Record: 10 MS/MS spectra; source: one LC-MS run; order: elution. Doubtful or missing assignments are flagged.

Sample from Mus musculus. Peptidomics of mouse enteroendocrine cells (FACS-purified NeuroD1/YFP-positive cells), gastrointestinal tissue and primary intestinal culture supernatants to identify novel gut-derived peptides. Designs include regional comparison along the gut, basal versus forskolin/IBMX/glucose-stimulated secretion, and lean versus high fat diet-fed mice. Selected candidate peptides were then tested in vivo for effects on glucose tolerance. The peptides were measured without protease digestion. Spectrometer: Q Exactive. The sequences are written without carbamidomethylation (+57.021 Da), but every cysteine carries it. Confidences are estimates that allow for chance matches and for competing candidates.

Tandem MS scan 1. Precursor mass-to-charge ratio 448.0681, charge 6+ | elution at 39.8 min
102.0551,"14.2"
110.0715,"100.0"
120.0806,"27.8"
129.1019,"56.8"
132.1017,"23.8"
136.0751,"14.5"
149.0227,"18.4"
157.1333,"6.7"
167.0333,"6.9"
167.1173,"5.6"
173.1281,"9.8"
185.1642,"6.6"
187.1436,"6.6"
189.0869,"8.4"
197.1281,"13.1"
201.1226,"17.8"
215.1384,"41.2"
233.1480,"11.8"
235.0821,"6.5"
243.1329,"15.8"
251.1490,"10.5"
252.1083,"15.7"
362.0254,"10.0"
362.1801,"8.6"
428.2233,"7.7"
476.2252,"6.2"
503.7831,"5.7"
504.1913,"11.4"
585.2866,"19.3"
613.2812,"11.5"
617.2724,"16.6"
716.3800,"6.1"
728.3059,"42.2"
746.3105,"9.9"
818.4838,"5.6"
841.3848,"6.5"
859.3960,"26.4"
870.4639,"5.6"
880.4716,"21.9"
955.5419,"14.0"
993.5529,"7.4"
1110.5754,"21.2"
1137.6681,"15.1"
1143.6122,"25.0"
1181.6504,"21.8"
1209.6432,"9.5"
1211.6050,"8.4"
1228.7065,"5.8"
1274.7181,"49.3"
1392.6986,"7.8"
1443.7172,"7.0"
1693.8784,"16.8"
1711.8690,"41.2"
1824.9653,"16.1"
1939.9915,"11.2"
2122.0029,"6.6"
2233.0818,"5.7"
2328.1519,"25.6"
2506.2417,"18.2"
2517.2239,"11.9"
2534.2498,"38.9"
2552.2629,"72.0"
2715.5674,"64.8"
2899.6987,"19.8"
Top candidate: IELHNHDLGENHHLRVSFSKSTI 90%
Fragment matches:
Imm-H: 110.0715
b22: 2552.2629
y11: 1274.7181
a2: 215.1384
y15: 1711.8690
b22-H2O: 2534.2498
Imm-F: 120.0806
b7: 859.3960
y20: 2328.1519
y1: 132.1017
y15-H2O: 1693.8784
y16: 1824.9653
b2: 243.1329
int(HN): 252.1083
y10: 1137.6681
Imm-E: 102.0551
y2: 233.1480
int(HNHD): 504.1913
y17: 1939.9915
int(LH): 251.1490
int(ST): 189.0869
b7-H2O: 841.3848
y9-H2O++: 503.7831

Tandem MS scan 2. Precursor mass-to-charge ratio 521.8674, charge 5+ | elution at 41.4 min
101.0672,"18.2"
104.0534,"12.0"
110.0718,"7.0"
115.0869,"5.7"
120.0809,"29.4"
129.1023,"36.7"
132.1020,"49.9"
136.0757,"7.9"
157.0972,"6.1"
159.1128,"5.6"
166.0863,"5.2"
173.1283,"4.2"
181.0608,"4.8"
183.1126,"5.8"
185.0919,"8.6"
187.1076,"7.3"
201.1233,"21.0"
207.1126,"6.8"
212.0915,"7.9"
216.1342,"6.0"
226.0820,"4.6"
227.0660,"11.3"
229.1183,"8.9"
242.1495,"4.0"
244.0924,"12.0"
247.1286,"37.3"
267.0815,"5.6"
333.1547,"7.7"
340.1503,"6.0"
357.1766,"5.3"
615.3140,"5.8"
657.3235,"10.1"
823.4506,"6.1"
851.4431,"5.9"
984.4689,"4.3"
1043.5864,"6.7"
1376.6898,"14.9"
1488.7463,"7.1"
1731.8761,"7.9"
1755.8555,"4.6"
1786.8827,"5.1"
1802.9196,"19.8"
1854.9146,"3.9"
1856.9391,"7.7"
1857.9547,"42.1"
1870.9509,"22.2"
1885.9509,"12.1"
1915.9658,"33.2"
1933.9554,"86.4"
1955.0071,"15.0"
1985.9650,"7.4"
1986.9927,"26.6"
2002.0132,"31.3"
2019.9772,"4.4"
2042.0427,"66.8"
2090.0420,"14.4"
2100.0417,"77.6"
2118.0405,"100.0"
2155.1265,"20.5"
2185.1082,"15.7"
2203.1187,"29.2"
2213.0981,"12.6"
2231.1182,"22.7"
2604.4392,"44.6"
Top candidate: FSKKSCIVHRMNKDAMPSLQDL 90%
Fragment matches:
b18: 2118.0405
b16: 1933.9554
b18-H2O: 2100.0417
y1: 132.1020
y2: 247.1286
Imm-F: 120.0809
a19: 2203.1187
b19: 2231.1182
int(SL): 201.1233
b15: 1802.9196
a18: 2090.0420
b19-H2O: 2213.0981
Imm-M: 104.0534
int(QD): 244.0924
y2-H2O: 229.1183
int(PS): 185.0919
b14: 1731.8761
b12: 1488.7463
Imm-H: 110.0718
a2: 207.1126
int(PS-CO): 157.0972
a7: 823.4506
int(SK): 216.1342
b7: 851.4431
int(SL-H2O): 183.1126
y3-H2O: 357.1766
int(SL-CO): 173.1283
int(LQ): 242.1495

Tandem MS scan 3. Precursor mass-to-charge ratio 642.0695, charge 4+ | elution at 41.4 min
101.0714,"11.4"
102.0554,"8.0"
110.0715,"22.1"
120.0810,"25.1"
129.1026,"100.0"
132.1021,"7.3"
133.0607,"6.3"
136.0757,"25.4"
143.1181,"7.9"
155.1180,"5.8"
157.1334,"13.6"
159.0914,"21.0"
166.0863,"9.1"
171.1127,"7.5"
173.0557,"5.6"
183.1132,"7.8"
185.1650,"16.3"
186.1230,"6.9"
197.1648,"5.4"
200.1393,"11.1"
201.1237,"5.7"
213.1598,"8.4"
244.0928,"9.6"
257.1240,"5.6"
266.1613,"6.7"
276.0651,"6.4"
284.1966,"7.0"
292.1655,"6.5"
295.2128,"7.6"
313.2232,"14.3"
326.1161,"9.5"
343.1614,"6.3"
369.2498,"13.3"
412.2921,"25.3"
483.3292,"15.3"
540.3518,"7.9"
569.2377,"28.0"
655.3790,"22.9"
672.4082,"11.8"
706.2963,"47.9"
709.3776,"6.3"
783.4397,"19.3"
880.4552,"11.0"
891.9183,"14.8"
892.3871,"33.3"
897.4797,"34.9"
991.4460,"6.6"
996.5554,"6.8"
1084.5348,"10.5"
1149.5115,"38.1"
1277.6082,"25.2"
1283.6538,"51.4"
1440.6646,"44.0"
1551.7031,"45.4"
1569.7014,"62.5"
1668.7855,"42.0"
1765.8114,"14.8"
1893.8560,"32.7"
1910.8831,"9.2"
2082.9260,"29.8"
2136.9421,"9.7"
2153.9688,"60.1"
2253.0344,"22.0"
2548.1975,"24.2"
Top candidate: KAIVAGDQNVEYKGTVWHKDCF 99%
Fragment matches:
y12: 1569.7014
y18: 2153.9688
y5: 706.2963
y12-H2O: 1551.7031
y11: 1440.6646
y13: 1668.7855
y9: 1149.5115
b9: 897.4797
y6: 892.3871
y15-NH3: 1893.8560
y17: 2082.9260
y4: 569.2377
Imm-Y: 136.0757
b4: 412.2921
y10: 1277.6082
Imm-F: 120.0810
b7: 655.3790
Imm-H: 110.0715
y19: 2253.0344
Imm-W: 159.0914
b8: 783.4397
int(IV-CO): 185.1650
b5: 483.3292
y14-NH3: 1765.8114
y14++: 891.9183
b3: 313.2232
Imm-Q: 101.0714
b2: 200.1393
b9-NH3: 880.4552
y18-NH3: 2136.9421
int(DQ): 244.0928
y2: 326.1161
y15: 1910.8831
y1: 166.0863
int(IV): 213.1598
Imm-E: 102.0554
b6: 540.3518
int(VA-CO): 143.1181
b2-NH3: 183.1132
b3-H2O: 295.2128
int(VA): 171.1127
int(AIV): 284.1966
int(KG): 186.1230
b10: 996.5554
int(HK): 266.1613
y7: 991.4460
int(YK): 292.1655
int(DC): 276.0651
int(NVE): 343.1614
int(TV): 201.1237
int(GD): 173.0557

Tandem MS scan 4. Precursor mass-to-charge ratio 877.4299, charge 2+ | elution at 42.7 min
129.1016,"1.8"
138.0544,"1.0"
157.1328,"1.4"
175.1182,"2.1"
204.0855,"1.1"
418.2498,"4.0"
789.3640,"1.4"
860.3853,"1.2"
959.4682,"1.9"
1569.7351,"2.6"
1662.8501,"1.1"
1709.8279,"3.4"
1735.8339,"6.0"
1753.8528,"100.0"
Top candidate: AITNTNYGICLDSRR 60%
Fragment matches:
y3: 418.2498
y13: 1569.7351
y1: 175.1182
y8-NH3: 959.4682
a2: 157.1328
y6-NH3: 789.3640

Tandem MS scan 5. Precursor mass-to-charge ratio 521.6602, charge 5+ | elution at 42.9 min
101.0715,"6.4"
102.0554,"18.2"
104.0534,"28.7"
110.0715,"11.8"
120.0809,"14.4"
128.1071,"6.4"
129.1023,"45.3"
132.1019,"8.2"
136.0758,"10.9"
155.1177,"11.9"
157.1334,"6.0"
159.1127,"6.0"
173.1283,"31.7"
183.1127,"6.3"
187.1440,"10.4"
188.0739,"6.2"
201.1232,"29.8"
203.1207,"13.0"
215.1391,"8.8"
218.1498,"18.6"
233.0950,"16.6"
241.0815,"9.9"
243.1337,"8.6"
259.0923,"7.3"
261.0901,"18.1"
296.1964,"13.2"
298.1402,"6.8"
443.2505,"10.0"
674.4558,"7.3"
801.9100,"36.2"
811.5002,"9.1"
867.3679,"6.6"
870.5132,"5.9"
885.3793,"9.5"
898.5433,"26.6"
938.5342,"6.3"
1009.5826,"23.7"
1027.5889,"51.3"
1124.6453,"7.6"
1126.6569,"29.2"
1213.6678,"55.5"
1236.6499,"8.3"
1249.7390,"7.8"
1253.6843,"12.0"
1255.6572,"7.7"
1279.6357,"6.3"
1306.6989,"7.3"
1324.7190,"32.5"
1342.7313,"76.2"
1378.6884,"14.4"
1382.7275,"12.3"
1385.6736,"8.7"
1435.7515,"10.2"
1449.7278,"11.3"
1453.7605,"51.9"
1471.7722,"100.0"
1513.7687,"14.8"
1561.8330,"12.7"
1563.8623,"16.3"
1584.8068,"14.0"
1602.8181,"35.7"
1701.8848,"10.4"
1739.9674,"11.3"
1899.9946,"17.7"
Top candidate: VTIEEDDTVMEESVESHSKKIKA 99%
Fragment matches:
y13: 1471.7722
y12: 1342.7313
y13-H2O: 1453.7605
y9: 1027.5889
y14++: 801.9100
y14: 1602.8181
y12-H2O: 1324.7190
a2: 173.1283
b2: 201.1232
y10: 1126.6569
Imm-M: 104.0534
y8: 898.5433
y9-H2O: 1009.5826
y2: 218.1498
Imm-E: 102.0554
int(ME): 261.0901
int(ME-CO): 233.0950
y14-H2O: 1584.8068
b3-H2O: 296.1964
Imm-H: 110.0715
y15: 1701.8848
int(TI-CO): 187.1440
b4: 443.2505
int(EE-H2O): 241.0815
b8-H2O: 885.3793
int(TI): 215.1391
int(IE): 243.1337
y6: 674.4558
int(EE): 259.0923
b2-H2O: 183.1127

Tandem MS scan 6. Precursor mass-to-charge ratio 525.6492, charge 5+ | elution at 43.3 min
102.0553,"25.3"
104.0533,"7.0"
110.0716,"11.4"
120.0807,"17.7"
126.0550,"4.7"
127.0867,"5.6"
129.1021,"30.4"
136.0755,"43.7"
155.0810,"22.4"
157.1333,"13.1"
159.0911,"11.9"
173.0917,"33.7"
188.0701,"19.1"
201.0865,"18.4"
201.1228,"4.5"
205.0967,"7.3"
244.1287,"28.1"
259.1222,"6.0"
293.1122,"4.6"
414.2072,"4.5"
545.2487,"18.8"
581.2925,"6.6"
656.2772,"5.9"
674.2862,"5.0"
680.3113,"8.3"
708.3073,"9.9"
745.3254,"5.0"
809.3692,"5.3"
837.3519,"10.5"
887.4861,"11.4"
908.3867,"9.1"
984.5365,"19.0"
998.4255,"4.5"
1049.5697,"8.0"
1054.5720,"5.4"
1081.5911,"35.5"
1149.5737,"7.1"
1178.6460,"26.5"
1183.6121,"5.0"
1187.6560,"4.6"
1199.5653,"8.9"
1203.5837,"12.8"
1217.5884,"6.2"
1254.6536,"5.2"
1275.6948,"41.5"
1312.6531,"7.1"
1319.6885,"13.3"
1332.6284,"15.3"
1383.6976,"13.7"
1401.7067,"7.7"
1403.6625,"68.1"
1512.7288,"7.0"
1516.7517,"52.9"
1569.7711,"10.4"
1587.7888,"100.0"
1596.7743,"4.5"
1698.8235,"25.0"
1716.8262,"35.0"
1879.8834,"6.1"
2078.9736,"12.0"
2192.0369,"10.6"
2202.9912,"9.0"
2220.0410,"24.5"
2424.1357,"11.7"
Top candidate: AEMREQYEALAEKNRRDAEEW 90%
Fragment matches:
y13: 1587.7888
y11: 1403.6625
y12: 1516.7517
Imm-Y: 136.0755
y14: 1716.8262
a2: 173.0917
Imm-E: 102.0553
y14-H2O: 1698.8235
int(MREQ): 545.2487
b2: 201.0865
y10: 1332.6284
y9: 1203.5837
Imm-W: 159.0911
y19: 2424.1357
y13-H2O: 1569.7711
b7: 908.3867
y1: 205.0967
Imm-M: 104.0533
y15: 1879.8834
b6: 745.3254
int(YE): 293.1122
int(REQ): 414.2072

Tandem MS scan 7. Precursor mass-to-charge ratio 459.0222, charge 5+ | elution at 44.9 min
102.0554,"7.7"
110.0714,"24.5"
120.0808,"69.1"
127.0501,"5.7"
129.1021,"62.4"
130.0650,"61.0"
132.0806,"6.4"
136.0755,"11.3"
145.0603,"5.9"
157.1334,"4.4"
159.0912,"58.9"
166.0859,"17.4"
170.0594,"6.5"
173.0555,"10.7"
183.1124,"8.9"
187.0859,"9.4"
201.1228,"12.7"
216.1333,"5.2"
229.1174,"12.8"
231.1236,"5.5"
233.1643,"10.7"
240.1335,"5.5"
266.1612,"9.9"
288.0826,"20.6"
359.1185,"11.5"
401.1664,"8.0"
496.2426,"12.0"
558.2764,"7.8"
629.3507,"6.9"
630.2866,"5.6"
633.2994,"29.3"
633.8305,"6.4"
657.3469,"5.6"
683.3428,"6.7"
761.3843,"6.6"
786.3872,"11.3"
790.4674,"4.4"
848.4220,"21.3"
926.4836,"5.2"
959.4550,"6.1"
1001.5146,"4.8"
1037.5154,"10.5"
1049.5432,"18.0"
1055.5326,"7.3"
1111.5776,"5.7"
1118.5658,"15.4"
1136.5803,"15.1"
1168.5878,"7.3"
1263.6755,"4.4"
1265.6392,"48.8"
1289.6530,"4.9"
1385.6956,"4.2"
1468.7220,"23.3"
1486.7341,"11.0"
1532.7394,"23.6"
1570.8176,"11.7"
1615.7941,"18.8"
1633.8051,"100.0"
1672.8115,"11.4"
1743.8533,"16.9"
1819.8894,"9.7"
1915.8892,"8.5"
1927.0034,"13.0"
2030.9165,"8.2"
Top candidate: LDGDAWTNRWVESKHKSDF 99%
Fragment matches:
y13: 1633.8051
Imm-F: 120.0808
Imm-W: 159.0912
y5: 633.2994
Imm-H: 110.0714
y12: 1532.7394
y7: 848.4220
int(DGD): 288.0826
y13-H2O: 1615.7941
y1: 166.0859
b2: 229.1174
a2: 201.1228
y4: 496.2426
int(DGDA): 359.1185
int(DG): 173.0555
int(KH): 266.1612
y14: 1819.8894
b4: 401.1664
int(WTNR): 558.2764
Imm-E: 102.0554
y6: 761.3843
y8-H2O: 959.4550
int(DG-CO): 145.0603
int(SK): 216.1333

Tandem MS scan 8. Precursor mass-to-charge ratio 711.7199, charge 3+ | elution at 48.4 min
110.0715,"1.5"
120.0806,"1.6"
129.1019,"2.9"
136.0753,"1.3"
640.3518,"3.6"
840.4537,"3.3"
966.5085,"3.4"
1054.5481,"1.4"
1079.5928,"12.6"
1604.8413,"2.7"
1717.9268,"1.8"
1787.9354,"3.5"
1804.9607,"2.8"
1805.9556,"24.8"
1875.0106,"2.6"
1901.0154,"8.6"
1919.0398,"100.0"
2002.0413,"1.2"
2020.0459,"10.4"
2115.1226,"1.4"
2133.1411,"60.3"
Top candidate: VDPSLTVRADITGRYSNRL 60%
Fragment matches:
y17: 1919.0398
parent: 2133.1411
y9: 1079.5928
y17-H2O: 1901.0154
y17+++: 640.3518
y8: 966.5085
y16-NH3: 1804.9607
y14-NH3: 1604.8413
y15-NH3: 1717.9268
b10: 1054.5481
Imm-Y: 136.0753
b18: 2002.0413

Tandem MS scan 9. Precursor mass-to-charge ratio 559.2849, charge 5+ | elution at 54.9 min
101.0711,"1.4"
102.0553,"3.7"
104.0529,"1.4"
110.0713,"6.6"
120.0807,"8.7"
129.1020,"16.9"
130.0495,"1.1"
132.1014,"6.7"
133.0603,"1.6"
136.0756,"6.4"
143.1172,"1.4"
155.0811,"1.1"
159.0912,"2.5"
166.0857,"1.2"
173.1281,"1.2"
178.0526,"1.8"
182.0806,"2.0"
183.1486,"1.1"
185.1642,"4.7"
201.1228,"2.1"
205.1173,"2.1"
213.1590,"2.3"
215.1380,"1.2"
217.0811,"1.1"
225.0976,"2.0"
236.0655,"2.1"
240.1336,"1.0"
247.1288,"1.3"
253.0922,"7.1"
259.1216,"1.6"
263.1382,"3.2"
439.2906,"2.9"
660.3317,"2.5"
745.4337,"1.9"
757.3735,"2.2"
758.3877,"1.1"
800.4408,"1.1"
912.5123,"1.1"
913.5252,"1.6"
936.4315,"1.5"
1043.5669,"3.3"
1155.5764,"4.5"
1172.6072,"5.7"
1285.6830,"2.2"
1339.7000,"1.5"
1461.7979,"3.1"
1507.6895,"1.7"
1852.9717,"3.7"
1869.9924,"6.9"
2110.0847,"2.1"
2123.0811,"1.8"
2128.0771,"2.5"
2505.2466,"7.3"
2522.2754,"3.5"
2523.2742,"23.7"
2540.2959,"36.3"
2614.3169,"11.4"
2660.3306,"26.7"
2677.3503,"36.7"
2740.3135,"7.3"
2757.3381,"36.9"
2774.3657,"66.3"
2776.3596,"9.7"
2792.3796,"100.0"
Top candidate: DHQREQELREWIEGVTGRRIGNN 90%
Fragment matches:
parent: 2792.3796
y22: 2677.3503
y21: 2540.2959
b22: 2660.3306
y21-NH3: 2523.2742
b2: 253.0922
y16: 1869.9924
Imm-H: 110.0713
y11: 1172.6072
y11-NH3: 1155.5764
y16-NH3: 1852.9717
Imm-E: 102.0553
y21-H2O: 2522.2754
y10: 1043.5669
Imm-W: 159.0912
y12: 1285.6830
y18-NH3: 2110.0847
a2: 225.0976
b11: 1507.6895
y1: 133.0603
Imm-Q: 101.0711

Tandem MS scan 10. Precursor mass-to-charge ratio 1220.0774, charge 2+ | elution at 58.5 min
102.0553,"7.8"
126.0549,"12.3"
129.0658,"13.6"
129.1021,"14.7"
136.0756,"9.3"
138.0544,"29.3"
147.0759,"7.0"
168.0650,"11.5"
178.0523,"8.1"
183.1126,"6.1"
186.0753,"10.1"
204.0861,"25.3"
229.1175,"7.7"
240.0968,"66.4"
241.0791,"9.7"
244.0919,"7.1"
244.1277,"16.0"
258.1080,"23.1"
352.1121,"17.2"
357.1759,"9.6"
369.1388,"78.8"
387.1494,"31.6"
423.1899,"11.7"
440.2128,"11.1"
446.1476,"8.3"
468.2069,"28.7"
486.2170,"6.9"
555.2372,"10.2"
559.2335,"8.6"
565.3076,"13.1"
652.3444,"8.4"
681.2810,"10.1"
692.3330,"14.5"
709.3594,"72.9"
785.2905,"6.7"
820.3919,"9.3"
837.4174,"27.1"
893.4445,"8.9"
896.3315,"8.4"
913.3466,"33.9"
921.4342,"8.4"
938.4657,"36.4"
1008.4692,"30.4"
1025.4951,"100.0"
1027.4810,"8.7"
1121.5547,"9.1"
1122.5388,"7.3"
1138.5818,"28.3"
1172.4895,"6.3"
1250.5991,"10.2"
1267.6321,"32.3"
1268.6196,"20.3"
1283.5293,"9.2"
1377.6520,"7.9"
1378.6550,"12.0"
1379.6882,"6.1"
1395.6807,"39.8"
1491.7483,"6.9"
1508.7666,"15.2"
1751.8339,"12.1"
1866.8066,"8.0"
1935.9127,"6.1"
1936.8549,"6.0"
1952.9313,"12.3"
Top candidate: EQEVSDNELQELSTQGSRYIN 90%
Fragment matches:
y9: 1025.4951
b3-H2O: 369.1388
y6: 709.3594
b2-H2O: 240.0968
y12: 1395.6807
y8: 938.4657
b8-H2O: 913.3466
y11: 1267.6321
b3: 387.1494
y9-NH3: 1008.4692
b4-H2O: 468.2069
y10: 1138.5818
y7: 837.4174
b2: 258.1080
y13: 1508.7666
y6-NH3: 692.3330
y4: 565.3076
y15: 1751.8339
y12-NH3: 1378.6550
y11-NH3: 1250.5991
b5-H2O: 555.2372
b2-NH3: 241.0791
int(QEV): 357.1759
y7-NH3: 820.3919
Imm-Y: 136.0756
b11-H2O: 1283.5293
y10-NH3: 1121.5547
y5: 652.3444
y8-NH3: 921.4342
int(SDNE): 446.1476
a1: 102.0553
y2-NH3: 229.1175
int(NE): 244.0919
y13-NH3: 1491.7483
b4: 486.2170
b7-NH3: 785.2905
y17-H2O: 1935.9127